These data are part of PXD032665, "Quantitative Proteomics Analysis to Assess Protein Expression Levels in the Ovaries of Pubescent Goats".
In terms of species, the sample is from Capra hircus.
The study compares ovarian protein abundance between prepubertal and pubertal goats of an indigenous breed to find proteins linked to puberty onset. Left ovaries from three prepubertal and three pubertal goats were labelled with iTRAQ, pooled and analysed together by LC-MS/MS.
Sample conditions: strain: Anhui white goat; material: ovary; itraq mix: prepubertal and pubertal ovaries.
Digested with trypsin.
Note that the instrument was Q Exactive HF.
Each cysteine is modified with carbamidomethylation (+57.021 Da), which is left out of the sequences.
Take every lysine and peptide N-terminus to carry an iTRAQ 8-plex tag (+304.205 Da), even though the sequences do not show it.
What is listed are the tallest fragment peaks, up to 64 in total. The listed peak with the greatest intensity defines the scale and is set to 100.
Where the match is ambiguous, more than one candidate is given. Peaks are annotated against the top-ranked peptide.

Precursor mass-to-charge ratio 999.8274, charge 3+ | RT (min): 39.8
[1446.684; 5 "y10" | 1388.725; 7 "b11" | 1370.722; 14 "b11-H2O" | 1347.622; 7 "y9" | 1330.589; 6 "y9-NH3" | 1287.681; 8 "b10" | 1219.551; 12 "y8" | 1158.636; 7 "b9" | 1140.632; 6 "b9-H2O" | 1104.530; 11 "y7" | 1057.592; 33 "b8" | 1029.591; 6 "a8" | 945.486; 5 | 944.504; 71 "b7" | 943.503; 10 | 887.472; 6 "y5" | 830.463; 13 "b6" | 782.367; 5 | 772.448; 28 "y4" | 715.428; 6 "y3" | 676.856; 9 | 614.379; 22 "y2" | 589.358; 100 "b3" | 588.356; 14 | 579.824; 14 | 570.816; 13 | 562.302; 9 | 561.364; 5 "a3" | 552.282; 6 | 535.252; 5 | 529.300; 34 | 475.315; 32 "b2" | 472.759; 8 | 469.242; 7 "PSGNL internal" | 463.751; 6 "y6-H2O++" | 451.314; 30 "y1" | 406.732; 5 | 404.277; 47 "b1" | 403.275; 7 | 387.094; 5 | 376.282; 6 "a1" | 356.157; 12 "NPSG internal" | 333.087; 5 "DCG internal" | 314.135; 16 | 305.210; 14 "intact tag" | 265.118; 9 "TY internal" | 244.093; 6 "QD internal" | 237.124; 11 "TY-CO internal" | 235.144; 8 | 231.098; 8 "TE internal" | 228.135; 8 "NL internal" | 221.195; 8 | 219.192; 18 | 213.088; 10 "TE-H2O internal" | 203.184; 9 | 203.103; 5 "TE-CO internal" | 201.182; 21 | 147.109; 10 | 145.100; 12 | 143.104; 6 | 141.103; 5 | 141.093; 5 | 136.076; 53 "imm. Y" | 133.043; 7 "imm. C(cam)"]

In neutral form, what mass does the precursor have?
2996.460 Da, found by subtracting 1.00728 from the m/z and multiplying the difference by 3.

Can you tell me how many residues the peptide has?
22 residues long.

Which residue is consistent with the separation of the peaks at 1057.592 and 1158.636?
gap=101.044; residue=threonine (T); residue mass=101.048

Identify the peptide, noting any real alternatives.
#1 VANPSGNLTETYVQDCGDGTYK: 95%

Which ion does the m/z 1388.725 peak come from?
What appears at m/z 1388.725 is b11, namely the first 11 residues (VANPSGNLTET), charge 1+.